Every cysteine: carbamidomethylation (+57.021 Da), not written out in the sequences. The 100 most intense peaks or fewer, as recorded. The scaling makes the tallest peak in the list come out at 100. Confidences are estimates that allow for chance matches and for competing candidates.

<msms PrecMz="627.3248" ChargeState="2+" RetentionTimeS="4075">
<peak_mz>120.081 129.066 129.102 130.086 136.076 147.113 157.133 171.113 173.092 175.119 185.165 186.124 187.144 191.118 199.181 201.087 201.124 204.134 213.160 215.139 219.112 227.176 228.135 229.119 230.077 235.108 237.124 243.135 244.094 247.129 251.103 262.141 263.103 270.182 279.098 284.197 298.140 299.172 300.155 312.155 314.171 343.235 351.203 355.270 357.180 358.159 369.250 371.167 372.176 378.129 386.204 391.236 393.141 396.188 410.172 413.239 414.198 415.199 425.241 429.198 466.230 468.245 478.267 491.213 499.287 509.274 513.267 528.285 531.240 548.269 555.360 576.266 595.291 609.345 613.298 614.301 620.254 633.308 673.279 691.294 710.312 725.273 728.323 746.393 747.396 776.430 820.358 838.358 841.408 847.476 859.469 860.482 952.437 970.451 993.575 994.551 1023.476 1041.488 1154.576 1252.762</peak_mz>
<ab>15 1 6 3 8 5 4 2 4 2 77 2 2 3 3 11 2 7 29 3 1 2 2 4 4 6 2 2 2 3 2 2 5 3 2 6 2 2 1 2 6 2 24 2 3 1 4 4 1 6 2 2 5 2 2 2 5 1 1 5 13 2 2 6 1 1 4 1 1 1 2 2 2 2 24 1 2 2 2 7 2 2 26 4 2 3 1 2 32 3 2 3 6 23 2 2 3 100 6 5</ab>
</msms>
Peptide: VIAELDFDFGK, probability 99%
Modified residues: none
Calculated mass: 1252.6340 Da
Cleavages seen: 10 of 10
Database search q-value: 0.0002
Specificity: one end was not made by the enzyme
Fragment matches: y_9 (1041.488) | a_2 (185.165) | y_7 (841.408) | b_2 (213.160) | y_6 (728.323) | y_5 (613.298) | y_3 (351.203) | y_8 (970.451) | imm F (120.081) | y_4 (466.230) | internal AE (201.087) | y_2 (204.134) | internal DF-CO (235.108) | b_3 (284.197) | internal LDFD (491.213) | y_10 (1154.576) | y_8-H2O (952.437) | internal DFD (378.129) | internal IAE (314.171) | y_1-H2O (129.102) | internal DF (263.103) | y_1 (147.113) | internal AELD (429.198) | internal AE-CO (173.092) | internal LD (229.119) | y_9-H2O (1023.476) | internal EL-CO (215.139) | y_1-NH3 (130.086) | internal EL (243.135) | internal LD-CO (201.124) | b_4 (413.239) | y_2-H2O (186.124) | y_6-H2O (710.312) | y_5-H2O (595.291) | internal FDF (410.172) | y_5 isotope (614.301) | internal ELD (358.159)

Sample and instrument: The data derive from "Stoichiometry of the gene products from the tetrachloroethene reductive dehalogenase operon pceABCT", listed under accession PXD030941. Cell-free extracts and soluble and membrane fractions from cultures grown on H2 with tetrachloroethene were analysed by discovery shotgun proteomics. These runs guided peptide selection for a targeted, heavy-peptide quantification. Protein digestion was performed with trypsin. The peptides were measured on Orbitrap Exploris 480.